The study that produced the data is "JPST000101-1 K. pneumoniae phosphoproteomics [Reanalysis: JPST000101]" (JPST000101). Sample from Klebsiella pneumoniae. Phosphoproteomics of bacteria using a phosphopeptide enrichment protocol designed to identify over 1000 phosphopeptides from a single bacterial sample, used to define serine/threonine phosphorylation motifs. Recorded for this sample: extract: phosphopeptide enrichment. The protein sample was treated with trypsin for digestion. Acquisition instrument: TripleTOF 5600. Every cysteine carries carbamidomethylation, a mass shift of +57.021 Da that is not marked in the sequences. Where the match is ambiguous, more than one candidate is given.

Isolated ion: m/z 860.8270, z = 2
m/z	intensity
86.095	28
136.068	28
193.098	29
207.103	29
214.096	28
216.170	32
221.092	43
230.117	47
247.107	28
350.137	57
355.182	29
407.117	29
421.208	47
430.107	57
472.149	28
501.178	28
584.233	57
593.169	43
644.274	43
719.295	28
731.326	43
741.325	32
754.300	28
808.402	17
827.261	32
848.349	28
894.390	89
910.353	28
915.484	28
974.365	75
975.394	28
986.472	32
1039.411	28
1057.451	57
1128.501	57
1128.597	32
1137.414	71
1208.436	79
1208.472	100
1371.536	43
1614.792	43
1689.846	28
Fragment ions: y5 (731.326), y6 +Y (894.390), y7 +Y (1057.451), y8 +A (1128.501), y9 +Y[Phospho] (1371.536), b2 +YG (221.092), b3 +E (350.137), b4 +Y[Phospho] (593.169), b6 +AY (827.261), y3-H2O (421.208), a2 (193.098)
ID: YGEY[Phospho]AYYEYEYK
Conf.: 45%
Alternatives: YGEYAY[Phospho]YEYEYK (confidence 35%); YGEYAYY[Phospho]EYEYK (confidence 10%)
The site of the modification is ambiguous.
Measured neutral mass: 1719.639 Da